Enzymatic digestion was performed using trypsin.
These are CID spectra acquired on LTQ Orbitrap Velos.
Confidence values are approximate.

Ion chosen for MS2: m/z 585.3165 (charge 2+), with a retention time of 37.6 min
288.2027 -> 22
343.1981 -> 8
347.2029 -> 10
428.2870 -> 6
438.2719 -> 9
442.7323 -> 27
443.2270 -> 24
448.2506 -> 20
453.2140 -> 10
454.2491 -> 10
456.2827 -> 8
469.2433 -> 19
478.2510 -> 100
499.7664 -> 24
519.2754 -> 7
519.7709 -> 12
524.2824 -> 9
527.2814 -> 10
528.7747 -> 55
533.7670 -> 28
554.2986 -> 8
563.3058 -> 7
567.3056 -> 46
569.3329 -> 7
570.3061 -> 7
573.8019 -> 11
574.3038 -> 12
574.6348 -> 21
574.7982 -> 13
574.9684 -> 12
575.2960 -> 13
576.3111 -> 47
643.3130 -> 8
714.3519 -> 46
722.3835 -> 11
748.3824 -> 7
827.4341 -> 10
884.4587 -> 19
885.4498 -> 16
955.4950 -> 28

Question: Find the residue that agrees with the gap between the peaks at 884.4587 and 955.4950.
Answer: The separation is 71.0363, consistent with alanine (A) at residue mass 71.0371.

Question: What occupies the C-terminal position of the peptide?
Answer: R (arginine).

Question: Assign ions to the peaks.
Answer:
y3+ 347.2029
y4+ 448.2506
y6+ 714.3519
y7+ 827.4341
y8+ 884.4587
y8++ 442.7323
y9+ 955.4950
y9++ 478.2510
y10++ 528.7747
b4+ 343.1981
b5+ 456.2827
b7+ 722.3835
y9-H2O++ 469.2433
y10-H2O++ 519.7709
b5-H2O+ 438.2719
a5+ 428.2870
prec-H2O++ 576.3111

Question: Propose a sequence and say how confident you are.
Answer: ITAGLEHTTAR 99%

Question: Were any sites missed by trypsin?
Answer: Count: 0.

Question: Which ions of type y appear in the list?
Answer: y3, y4, y6, y7, y8, y9 and y10.